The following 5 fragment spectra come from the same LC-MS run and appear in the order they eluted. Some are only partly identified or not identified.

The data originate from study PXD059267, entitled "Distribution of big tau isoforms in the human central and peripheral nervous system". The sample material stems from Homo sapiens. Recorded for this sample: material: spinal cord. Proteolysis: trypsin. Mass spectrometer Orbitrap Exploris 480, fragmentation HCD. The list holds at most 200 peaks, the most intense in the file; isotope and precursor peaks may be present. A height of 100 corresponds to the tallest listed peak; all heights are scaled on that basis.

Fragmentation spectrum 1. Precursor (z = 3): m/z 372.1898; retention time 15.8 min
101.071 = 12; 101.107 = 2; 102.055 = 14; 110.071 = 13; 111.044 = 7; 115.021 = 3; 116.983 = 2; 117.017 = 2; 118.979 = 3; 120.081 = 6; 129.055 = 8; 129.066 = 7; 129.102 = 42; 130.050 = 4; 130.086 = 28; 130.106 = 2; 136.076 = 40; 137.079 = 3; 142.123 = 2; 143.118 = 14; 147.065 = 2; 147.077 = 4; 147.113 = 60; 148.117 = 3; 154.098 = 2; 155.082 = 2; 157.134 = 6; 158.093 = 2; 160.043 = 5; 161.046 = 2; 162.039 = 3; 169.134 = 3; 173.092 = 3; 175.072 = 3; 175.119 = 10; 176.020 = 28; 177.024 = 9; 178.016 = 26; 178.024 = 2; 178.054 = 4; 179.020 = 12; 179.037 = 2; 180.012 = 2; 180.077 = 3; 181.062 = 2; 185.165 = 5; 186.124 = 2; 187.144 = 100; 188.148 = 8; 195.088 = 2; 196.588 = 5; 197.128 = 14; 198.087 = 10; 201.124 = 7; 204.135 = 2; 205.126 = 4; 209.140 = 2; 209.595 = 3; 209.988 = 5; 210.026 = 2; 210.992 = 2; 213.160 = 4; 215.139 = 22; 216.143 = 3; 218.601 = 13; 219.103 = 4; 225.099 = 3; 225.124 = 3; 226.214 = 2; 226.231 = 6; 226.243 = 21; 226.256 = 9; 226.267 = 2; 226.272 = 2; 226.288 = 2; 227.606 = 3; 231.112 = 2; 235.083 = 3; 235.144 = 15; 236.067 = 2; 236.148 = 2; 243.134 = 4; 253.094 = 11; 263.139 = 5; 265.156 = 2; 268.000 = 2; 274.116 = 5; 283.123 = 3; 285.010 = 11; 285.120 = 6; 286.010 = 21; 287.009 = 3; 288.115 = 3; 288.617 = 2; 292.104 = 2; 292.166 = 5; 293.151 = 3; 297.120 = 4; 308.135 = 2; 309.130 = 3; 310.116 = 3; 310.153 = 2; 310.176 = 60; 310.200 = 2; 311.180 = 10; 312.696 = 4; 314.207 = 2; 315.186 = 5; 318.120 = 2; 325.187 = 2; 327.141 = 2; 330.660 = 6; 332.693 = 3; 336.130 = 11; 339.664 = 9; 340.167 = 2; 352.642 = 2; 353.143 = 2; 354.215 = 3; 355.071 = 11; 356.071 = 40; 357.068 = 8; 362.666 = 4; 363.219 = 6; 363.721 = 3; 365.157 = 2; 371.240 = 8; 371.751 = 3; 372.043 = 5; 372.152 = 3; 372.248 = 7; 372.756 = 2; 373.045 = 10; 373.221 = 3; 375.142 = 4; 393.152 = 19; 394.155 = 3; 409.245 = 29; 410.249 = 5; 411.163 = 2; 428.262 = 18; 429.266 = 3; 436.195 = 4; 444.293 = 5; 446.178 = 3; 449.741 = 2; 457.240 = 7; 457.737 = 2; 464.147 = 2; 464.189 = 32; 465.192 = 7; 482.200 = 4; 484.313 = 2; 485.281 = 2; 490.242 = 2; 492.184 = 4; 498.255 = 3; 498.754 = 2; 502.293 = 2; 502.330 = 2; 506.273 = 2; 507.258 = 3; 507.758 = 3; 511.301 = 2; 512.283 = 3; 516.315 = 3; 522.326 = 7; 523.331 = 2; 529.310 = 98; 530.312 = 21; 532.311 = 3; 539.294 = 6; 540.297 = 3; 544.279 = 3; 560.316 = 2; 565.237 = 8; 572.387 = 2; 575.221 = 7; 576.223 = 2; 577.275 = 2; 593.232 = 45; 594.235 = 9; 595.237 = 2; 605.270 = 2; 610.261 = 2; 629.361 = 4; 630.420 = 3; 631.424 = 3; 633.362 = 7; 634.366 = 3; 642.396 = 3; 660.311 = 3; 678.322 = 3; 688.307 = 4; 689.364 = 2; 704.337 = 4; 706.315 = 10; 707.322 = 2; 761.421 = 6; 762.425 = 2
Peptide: TDHGAE[-18.0106]IVYK, probability 0.45 / TD[-18.0106]HGAEIVYK, probability 0.35 / T[-18.0106]DHGAEIVYK, probability 0.05
The peaks do not settle the modification site.
Fragment assignments (top candidate): 147.113 is y1 | 310.176 is y2 | 409.245 is y3 | 205.126 is y3++ | 522.326 is y4 | 633.362 is y5 | 761.421 is y7 | 449.741 is y8++ | 507.258 is y9++ | 411.163 is b4 | 482.200 is b5 | 593.232 is b6 | 297.120 is b6++ | 706.315 is b7 | 129.102 is y1-H2O | 130.086 is y1-NH3 | 292.166 is y2-H2O | 293.151 is y2-NH3 | 147.077 is y2-NH3++ | 498.255 is y9-H2O++ | 336.130 is b3-H2O | 393.152 is b4-H2O | 464.189 is b5-H2O | 575.221 is b6-H2O | 288.115 is b6-H2O++ | 688.307 is b7-H2O | 565.237 is a6 | 678.322 is a7 | 310.116 is int(DHG) | 101.107 is immonium K | 110.071 is immonium H | 136.076 is immonium Y | 130.106 is y1-H2O iso1 | 137.079 is immonium Y iso1 | 148.117 is y1 iso1 | 288.617 is b6-H2O++ iso1 | 311.180 is y2 iso1 | 394.155 is b4-H2O iso1 | 410.249 is y3 iso1 | 465.192 is b5-H2O iso1 | 498.754 is y9-H2O++ iso1 | 507.758 is y9++ iso1 | 523.331 is y4 iso1 | 576.223 is b6-H2O iso1 | 594.235 is b6 iso1 | 595.237 is b6 iso2 | 634.366 is y5 iso1 | 707.322 is b7 iso1 | 762.425 is y7 iso1

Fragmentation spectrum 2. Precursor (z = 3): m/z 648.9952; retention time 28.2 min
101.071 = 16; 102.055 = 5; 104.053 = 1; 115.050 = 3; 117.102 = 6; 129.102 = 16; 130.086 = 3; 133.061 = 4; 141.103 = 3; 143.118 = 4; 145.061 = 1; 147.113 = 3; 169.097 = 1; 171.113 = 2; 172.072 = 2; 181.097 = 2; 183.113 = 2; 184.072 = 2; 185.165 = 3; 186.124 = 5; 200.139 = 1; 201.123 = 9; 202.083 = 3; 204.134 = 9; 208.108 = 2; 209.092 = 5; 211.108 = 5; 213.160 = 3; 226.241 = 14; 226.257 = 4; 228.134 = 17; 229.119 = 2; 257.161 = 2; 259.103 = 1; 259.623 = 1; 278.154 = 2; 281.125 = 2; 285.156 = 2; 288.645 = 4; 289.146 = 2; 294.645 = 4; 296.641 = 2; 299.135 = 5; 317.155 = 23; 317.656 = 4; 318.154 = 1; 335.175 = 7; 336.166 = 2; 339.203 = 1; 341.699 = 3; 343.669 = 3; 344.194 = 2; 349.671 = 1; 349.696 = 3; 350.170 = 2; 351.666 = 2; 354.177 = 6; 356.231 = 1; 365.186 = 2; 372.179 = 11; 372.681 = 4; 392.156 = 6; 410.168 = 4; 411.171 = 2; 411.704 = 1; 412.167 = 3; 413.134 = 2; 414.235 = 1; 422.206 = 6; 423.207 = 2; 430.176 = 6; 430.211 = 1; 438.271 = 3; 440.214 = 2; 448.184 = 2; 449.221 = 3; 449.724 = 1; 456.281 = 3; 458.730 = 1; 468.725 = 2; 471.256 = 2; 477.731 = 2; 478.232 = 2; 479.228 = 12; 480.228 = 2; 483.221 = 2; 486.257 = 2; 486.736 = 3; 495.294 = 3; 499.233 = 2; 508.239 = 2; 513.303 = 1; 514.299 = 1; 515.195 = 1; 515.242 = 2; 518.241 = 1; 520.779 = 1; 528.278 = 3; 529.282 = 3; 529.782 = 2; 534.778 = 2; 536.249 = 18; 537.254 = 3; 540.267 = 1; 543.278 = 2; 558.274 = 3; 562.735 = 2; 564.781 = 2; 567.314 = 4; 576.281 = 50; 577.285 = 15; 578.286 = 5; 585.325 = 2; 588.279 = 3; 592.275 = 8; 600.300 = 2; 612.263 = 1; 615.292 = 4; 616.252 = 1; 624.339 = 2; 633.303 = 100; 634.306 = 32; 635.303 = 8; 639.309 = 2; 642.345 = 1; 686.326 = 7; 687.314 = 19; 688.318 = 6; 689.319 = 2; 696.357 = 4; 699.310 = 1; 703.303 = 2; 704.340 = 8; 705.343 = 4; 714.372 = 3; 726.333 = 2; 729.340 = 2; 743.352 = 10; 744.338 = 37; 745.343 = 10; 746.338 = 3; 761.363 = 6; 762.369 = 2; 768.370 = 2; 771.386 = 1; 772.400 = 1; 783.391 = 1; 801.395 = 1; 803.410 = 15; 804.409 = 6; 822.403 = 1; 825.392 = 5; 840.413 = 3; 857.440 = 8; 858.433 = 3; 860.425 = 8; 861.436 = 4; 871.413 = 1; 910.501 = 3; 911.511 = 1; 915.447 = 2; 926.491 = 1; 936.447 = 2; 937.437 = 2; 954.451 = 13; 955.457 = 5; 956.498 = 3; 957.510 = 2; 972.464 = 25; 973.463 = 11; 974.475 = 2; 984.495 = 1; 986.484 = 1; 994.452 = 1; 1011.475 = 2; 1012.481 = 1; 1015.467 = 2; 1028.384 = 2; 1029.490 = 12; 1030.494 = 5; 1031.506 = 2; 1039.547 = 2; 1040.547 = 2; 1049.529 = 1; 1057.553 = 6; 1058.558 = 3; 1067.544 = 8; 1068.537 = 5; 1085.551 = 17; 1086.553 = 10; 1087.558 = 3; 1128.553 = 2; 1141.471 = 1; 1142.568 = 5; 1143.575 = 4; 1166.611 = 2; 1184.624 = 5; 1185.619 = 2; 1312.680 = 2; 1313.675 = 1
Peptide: EVK[+43.0058]LEESGGGLVQPGGSMK, probability 0.45 / [+43.0058]-EVKLEESGGGLVQPGGSMK, probability 0.30
The peaks do not settle the modification site.
Fragment assignments (top candidate): 147.113 is y1 | 278.154 is y2 | 365.186 is y3 | 422.206 is y4 | 479.228 is y5 | 576.281 is y6 | 288.645 is y6++ | 704.340 is y7 | 803.410 is y8 | 229.119 is b2 | 513.303 is b4 | 642.345 is b5 | 771.386 is b6 | 915.447 is b8 | 972.464 is b9 | 486.736 is b9++ | 1029.490 is b10 | 515.242 is b10++ | 1142.568 is b11 | 129.102 is y1-H2O | 130.086 is y1-NH3 | 558.274 is y6-H2O | 686.326 is y7-H2O | 687.314 is y7-NH3 | 343.669 is y7-H2O++ | 211.108 is b2-H2O | 495.294 is b4-H2O | 624.339 is b5-H2O | 840.413 is b7-H2O | 449.221 is b8-H2O++ | 954.451 is b9-H2O | 477.731 is b9-H2O++ | 1011.475 is b10-H2O | 102.055 is a1 | 201.123 is a2 | 172.072 is int(GGG) | 184.072 is int(SGG-H2O) | 202.083 is int(SGG) | 228.134 is int(GGL) | 259.103 is int(SGGG) | 285.156 is int(GGGL) | 299.135 is int(PGGS) | 372.179 is int(LEE) | 414.235 is int(K[+43.0058]LE) | 430.176 is int(PGGSM) | 438.271 is int(LVQP) | 543.278 is int(K[+43.0058]LEE) | 101.071 is immonium Q | 104.053 is immonium M | 289.146 is y6++ iso1 | 423.207 is y4 iso1 | 449.724 is b8-H2O++ iso1 | 478.232 is b9-H2O++ iso1 | 480.228 is y5 iso1 | 577.285 is y6 iso1 | 578.286 is y6 iso2 | 688.318 is y7-NH3 iso1 | 689.319 is y7-NH3 iso2 | 705.343 is y7 iso1 | 804.409 is y8 iso1 | 955.457 is b9-H2O iso1 | 973.463 is b9 iso1 | 974.475 is b9 iso2 | 1012.481 is b10-H2O iso1 | 1030.494 is b10 iso1 | 1031.506 is b10 iso2 | 1143.575 is b11 iso1

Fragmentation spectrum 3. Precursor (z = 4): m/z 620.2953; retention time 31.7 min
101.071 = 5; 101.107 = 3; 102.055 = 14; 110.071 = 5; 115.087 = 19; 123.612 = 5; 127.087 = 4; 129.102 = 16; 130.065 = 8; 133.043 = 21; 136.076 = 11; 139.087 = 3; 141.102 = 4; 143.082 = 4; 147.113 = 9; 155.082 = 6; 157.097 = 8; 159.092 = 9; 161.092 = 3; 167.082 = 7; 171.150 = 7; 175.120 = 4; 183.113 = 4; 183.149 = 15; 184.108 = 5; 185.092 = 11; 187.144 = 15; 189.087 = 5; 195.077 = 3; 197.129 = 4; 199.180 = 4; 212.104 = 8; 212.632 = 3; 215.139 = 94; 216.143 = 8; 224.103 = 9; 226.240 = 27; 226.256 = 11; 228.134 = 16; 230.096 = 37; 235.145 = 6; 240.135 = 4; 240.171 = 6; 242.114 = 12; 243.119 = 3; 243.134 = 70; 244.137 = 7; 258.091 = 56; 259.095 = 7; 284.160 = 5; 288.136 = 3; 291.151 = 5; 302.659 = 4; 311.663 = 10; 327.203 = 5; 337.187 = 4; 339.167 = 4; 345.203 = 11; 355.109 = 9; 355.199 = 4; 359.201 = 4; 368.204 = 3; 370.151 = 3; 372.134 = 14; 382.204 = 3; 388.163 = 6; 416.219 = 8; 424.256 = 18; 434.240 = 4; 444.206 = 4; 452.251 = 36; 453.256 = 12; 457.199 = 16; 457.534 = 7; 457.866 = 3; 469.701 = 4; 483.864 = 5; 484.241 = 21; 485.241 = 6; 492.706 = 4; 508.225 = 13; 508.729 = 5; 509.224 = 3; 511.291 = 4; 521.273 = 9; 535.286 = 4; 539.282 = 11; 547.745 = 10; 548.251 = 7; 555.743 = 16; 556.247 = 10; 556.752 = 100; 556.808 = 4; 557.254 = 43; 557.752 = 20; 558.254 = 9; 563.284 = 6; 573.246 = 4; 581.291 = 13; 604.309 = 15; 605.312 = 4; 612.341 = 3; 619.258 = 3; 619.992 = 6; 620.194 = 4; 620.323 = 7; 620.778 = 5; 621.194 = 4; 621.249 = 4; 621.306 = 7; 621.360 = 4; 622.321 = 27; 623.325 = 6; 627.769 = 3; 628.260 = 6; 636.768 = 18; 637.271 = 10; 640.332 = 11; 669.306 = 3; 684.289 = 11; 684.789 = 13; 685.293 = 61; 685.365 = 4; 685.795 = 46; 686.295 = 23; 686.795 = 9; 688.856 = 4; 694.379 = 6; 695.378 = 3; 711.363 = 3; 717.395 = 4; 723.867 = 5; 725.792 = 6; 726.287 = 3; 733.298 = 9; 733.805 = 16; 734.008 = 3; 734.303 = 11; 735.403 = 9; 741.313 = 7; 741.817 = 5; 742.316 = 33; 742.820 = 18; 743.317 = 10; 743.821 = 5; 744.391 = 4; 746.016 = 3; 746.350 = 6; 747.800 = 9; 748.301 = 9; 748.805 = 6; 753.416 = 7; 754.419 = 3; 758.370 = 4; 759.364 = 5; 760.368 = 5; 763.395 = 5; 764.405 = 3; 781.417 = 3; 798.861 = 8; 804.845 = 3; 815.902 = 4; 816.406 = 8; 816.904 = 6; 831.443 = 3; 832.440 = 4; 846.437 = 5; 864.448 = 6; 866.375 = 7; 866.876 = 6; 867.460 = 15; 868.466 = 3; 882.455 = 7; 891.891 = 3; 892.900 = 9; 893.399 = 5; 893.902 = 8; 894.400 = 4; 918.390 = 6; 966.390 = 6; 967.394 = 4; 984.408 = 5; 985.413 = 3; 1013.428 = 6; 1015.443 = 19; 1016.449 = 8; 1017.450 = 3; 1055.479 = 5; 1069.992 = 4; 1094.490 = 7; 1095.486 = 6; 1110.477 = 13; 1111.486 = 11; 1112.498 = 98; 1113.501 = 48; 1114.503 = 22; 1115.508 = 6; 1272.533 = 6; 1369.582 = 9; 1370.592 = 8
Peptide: LEPSGPISTINPC[+57.0215]PPC[+57.0215]K[+57.0215]EC[+57.0215]HK, probability 0.85
Mods: carbamidomethylation on C13, carbamidomethylation on C16, carbamidomethylation on K17 and carbamidomethylation on C19 | Monoisotopic mass: 2477.1501 Da | Precursor error: +0.8 ppm
Fragment assignments: 147.113 is y1 | 444.206 is y3 | 573.246 is y4 | 758.370 is y5 | 918.390 is y6 | 1015.443 is y7 | 508.225 is y7++ | 1112.498 is y8 | 556.752 is y8++ | 1272.533 is y9 | 636.768 is y9++ | 1369.582 is y10 | 685.293 is y10++ | 457.199 is y10+++ | 742.316 is y11++ | 798.861 is y12++ | 892.900 is y14++ | 1069.992 is y18++ | 746.016 is y19+++ | 243.134 is b2 | 484.241 is b5 | 581.291 is b6 | 694.379 is b7 | 781.417 is b8 | 882.455 is b9 | 129.102 is y1-H2O | 1094.490 is y8-H2O | 547.745 is y8-H2O++ | 627.769 is y9-H2O++ | 628.260 is y9-NH3++ | 733.805 is y11-NH3++ | 563.284 is b6-H2O | 763.395 is b8-H2O | 864.448 is b9-H2O | 215.139 is a2 | 753.416 is a8 | 127.087 is int(GP-CO) | 155.082 is int(GP) | 157.097 is int(PS-CO) | 161.092 is int(ST-CO) | 167.082 is int(PS-H2O) | 184.108 is int(NP-CO) | 185.092 is int(PS) | 189.087 is int(ST) | 212.104 is int(NP) | 224.103 is int(PSG-H2O) | 228.134 is int(IN) | 230.096 is int(PC[+57.0215]-CO) | 242.114 is int(PSG) | 258.091 is int(PC[+57.0215]) | 339.167 is int(PSGP) | 355.199 is int(SGPI) | 372.134 is int(NPC[+57.0215]) | 452.251 is int(PSGPI) | 539.282 is int(PSGPIS) | 669.306 is int(PPC[+57.0215]K[+57.0215]E) | 101.107 is immonium K | 102.055 is immonium E | 110.071 is immonium H | 133.043 is immonium C(cam) | 216.143 is a2 iso1 | 243.119 is int(PSG) iso1 | 244.137 is b2 iso1 | 259.095 is int(PC[+57.0215]) iso1 | 453.256 is int(PSGPI) iso1 | 457.534 is y10+++ iso1 | 457.866 is y10+++ iso2 | 485.241 is b5 iso1 | 508.729 is y7++ iso1 | 548.251 is y8-H2O++ iso1 | 557.254 is y8++ iso1 | 557.752 is y8++ iso2 | 558.254 is y8++ iso3 | 637.271 is y9++ iso1 | 685.795 is y10++ iso1 | 686.295 is y10++ iso2 | 686.795 is y10++ iso3 | 695.378 is b7 iso1 | 734.303 is y11-NH3++ iso1 | 742.820 is y11++ iso1 | 743.317 is y11++ iso2 | 743.821 is y11++ iso3 | 746.350 is y19+++ iso1 | 754.419 is a8 iso1 | 764.405 is b8-H2O iso1 | 893.399 is y14++ iso1 | 893.902 is y14++ iso2 | 894.400 is y14++ iso3 | 1016.449 is y7 iso1 | 1017.450 is y7 iso2 | 1095.486 is y8-H2O iso1 | 1113.501 is y8 iso1 | 1114.503 is y8 iso2 | 1115.508 is y8 iso3 | 1370.592 is y10 iso1

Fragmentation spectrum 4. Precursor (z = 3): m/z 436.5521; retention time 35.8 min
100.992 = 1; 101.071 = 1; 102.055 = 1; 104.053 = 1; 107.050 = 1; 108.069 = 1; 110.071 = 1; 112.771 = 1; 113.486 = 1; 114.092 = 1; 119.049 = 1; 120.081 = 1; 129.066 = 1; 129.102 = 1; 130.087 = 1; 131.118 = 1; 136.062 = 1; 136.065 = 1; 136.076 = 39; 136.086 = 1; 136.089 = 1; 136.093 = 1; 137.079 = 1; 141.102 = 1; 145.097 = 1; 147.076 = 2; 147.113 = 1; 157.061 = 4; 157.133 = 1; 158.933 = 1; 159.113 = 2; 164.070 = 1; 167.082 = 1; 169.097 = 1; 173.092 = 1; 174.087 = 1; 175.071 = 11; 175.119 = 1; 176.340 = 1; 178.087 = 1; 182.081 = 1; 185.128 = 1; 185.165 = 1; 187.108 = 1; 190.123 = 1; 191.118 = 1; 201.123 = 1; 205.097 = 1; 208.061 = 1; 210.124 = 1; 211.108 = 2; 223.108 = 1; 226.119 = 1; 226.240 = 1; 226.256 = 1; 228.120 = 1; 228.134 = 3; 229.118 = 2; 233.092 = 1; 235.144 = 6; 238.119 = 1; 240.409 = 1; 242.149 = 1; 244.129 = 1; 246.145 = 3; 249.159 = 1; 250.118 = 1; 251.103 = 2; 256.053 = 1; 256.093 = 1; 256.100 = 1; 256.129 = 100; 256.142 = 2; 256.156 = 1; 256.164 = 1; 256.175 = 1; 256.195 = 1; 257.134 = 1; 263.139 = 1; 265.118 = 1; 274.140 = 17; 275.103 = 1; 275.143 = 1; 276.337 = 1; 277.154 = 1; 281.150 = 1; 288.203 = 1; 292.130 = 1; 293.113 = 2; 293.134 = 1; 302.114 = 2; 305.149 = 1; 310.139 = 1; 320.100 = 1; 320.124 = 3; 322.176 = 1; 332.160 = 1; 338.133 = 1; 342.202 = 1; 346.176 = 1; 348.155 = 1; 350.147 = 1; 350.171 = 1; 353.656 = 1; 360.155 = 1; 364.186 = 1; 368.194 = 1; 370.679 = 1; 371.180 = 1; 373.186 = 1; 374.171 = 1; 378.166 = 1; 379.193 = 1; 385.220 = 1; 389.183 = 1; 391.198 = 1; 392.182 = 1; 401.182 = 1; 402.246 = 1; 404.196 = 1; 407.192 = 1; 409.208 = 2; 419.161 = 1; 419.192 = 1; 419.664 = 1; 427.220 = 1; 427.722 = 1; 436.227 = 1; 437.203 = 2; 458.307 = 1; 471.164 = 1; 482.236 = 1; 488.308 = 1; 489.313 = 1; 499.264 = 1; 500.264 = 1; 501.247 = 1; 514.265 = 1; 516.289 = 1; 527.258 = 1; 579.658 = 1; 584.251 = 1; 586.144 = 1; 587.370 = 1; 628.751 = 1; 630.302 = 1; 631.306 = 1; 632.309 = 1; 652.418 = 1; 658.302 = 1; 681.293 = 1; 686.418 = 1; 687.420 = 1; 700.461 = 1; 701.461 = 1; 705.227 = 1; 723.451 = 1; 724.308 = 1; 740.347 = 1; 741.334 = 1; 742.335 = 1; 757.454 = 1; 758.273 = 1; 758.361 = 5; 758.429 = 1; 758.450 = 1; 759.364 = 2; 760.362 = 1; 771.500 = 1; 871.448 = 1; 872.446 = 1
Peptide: SSVYLQMN[-17.0265]NLR, probability 0.10 / SSVYLQMNN[-17.0265]LR, probability 0.10 / SSVYLQ[-17.0265]MNNLR, probability 0.10
The peaks do not settle the modification site.
Fragment assignments (top candidate): 175.119 is y1 | 288.203 is y2 | 402.246 is y3 | 499.264 is y4 | 630.302 is y5 | 758.361 is y6 | 871.448 is y7 | 175.071 is b2 | 274.140 is b3 | 136.093 is y2-NH3++ | 385.220 is y3-NH3 | 482.236 is y4-NH3 | 741.334 is y6-NH3 | 157.061 is b2-H2O | 256.129 is b3-H2O | 419.192 is b4-H2O | 147.076 is a2 | 246.145 is a3 | 159.113 is int(SV-CO) | 169.097 is int(SV-H2O) | 187.108 is int(SV) | 228.134 is int(NL) | 235.144 is int(VY-CO) | 242.149 is int(LQ) | 249.159 is int(YL-CO) | 263.139 is int(VY) | 277.154 is int(YL) | 332.160 is int(SVY-H2O) | 350.171 is int(SVY) | 471.164 is int(QMN[-17.0265]N) | 101.071 is immonium Q | 104.053 is immonium M | 136.076 is immonium Y | 275.143 is b3 iso1 | 500.264 is y4 iso1 | 631.306 is y5 iso1 | 632.309 is y5 iso2 | 742.335 is y6-NH3 iso1 | 759.364 is y6 iso1 | 760.362 is y6 iso2 | 872.446 is y7 iso1

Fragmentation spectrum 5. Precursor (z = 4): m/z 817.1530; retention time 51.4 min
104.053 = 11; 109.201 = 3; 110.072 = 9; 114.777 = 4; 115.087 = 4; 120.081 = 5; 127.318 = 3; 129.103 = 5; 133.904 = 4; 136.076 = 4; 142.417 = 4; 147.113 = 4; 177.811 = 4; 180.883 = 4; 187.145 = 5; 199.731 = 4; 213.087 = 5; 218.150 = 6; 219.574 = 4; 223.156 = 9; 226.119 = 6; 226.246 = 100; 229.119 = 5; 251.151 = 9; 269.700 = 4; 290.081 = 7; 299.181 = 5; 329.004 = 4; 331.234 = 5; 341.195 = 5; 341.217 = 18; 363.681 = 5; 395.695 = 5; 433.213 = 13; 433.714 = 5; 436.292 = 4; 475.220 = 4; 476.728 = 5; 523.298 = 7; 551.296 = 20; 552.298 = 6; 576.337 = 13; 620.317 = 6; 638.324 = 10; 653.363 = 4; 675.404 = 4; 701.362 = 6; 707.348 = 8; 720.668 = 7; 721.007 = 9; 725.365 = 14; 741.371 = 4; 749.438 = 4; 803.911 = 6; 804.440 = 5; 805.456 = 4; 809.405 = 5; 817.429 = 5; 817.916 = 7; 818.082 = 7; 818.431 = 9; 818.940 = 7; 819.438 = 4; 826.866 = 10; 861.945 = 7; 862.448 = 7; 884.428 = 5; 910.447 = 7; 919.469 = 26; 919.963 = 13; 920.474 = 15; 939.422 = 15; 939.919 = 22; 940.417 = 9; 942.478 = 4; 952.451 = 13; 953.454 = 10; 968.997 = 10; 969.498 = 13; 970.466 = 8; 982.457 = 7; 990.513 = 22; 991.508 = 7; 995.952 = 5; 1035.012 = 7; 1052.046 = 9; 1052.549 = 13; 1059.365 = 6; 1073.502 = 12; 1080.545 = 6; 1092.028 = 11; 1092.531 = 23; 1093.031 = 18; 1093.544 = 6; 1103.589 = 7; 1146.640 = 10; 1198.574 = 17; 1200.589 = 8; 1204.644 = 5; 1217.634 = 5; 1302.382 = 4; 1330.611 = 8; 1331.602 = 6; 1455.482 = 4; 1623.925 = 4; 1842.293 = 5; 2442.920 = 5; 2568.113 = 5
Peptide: HLSNVSSTGSIDMVDSPQLATLADEVSASLAK with a sodium ion in place of a proton (+21.982 Da); the site is not settled, probability 0.90
Fragment assignments: 147.113 is y1 | 218.150 is y2 | 331.234 is y3 | 576.337 is y6 | 675.404 is y7 | 804.440 is y8 | 919.469 is y9 | 990.513 is y10 | 1103.589 is y11 | 1204.644 is y12 | 968.997 is y19++ | 1092.028 is y21++ | 251.151 is b2 | 551.296 is b5 | 638.324 is b6 | 725.365 is b7 | 970.466 is b10 | 1198.574 is b12 | 826.866 is b16++ | 939.422 is b18++ | 129.103 is y1-H2O | 620.317 is b6-H2O | 707.348 is b7-H2O | 433.213 is b9-H2O++ | 952.451 is b10-H2O | 476.728 is b10-H2O++ | 1073.502 is b21-NH3++ | 223.156 is a2 | 523.298 is a5 | 226.119 is int(PQ) | 229.119 is int(ID) | 104.053 is immonium M | 110.072 is immonium H | 433.714 is b9-H2O++ iso1 | 552.298 is b5 iso1 | 920.474 is y9 iso1 | 939.919 is b18++ iso1 | 940.417 is b18++ iso2 | 953.454 is b10-H2O iso1 | 969.498 is y19++ iso1 | 991.508 is y10 iso1 | 1092.531 is y21++ iso1 | 1093.031 is y21++ iso2